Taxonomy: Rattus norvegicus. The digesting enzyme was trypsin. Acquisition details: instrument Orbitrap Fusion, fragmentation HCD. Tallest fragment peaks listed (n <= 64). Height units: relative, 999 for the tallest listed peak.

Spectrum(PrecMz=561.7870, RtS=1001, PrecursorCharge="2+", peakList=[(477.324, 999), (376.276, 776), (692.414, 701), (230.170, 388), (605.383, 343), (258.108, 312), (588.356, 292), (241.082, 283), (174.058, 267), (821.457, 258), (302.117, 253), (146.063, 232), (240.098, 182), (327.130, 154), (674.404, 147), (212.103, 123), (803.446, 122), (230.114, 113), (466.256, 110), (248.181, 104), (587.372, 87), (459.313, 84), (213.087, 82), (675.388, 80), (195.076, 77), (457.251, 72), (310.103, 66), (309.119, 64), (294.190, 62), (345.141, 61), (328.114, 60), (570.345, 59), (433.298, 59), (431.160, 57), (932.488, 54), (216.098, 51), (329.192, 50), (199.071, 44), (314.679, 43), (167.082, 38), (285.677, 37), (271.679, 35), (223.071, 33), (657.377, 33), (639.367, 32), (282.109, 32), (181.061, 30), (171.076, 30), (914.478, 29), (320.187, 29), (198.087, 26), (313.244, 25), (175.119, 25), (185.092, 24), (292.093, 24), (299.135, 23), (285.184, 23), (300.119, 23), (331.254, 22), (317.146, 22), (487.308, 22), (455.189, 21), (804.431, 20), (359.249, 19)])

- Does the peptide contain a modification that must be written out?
  Yes. Modification entry: acetylation on the N-terminus and a TMT 6/10/11-plex tag on K7.

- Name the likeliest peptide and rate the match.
  [Acetyl]-MQESQTK[TMT6plex]
Estimated probability: 99%

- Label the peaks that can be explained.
    146.063 a1
  174.058 b1
  198.087 int. SQ-H2O
  212.103 int. QT-H2O
  216.098 int. SQ
  230.114 int. QT
  230.170 intact tag
  240.098 int. QE-H2O
  258.108 int. QE
  299.135 int. SQT-H2O
  302.117 b2
  317.146 int. SQT
  327.130 int. QES-H2O
  345.141 int. QES
  359.249 y1-NH3
  376.276 y1
  431.160 b3
  459.313 y2-H2O
  466.256 y6-H2O^2+
  477.324 y2
  587.372 y3-H2O
  588.356 y3-NH3
  605.383 y3
  674.404 y4-H2O
  675.388 y4-NH3
  692.414 y4
  803.446 y5-H2O
  804.431 y5-NH3
  821.457 y5
  932.488 y6-NH3

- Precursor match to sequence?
  The expected m/z is 561.7868, making the error +0.4 ppm.

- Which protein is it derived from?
  Brefeldin A-inhibited guanine nucleotide-exchange protein 2 (Arfgef2, Q7TSU1), residues 1 to 7.